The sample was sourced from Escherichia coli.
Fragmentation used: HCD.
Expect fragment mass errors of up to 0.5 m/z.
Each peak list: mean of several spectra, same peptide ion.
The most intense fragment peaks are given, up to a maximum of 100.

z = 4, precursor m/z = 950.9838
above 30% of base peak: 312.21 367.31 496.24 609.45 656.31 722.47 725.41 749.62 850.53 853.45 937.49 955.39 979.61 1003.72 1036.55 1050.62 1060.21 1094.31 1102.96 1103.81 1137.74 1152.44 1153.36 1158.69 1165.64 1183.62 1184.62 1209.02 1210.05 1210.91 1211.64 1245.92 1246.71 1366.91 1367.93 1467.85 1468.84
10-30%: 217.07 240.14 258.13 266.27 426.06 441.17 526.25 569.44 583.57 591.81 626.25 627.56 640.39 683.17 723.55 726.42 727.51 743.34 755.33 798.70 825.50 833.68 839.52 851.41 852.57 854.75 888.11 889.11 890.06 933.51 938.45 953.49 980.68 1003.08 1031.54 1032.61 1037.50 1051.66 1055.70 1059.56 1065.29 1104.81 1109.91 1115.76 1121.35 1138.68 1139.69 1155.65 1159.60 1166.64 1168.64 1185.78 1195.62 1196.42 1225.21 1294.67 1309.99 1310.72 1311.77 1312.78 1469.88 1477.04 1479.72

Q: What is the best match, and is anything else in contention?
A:
  ESLEQRPDVEQADVSITEAHVTGTASAEQL(+6)IETIK (99%)

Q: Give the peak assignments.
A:
- y24^2, 1245.92
- y14 isotope, 1468.84
- y14, 1467.85
- y21^2, 1102.96
- y10, 1137.74
- y13, 1366.91
- b9-H2O, 1036.55
- y6, 722.47
- b10-H2O, 1165.64
- b13^2, 749.62
- b8-H2O, 937.49
- y8, 979.61
- b10, 1183.62
- b6-H2O, 725.41
- y13 isotope, 1367.93
- b8, 955.39
- y7, 850.53
- b11^2, 656.31
- y9, 1050.62
- b3-H2O, 312.21
- y10 isotope, 1138.68
- b10-H2O isotope, 1166.64
- b6, 743.34
- y25^2, 1309.99
- y19^2, 1003.08
- y20^2, 1059.56
- a10, 1155.65
- b4-H2O, 441.17
- b13-H2O, 1479.72
- b11, 1311.77
- y10^2 or b5-H2O, 569.44
- b2, 217.07
- y8 isotope, 980.68
- y9-H2O, 1032.61
- y17^2, 888.11
- y6 isotope, 723.55
- y16^2, 852.57
- y7^2, 426.06
- b11-NH3, 1294.67
- y7 isotope, 851.41
- y9 isotope, 1051.66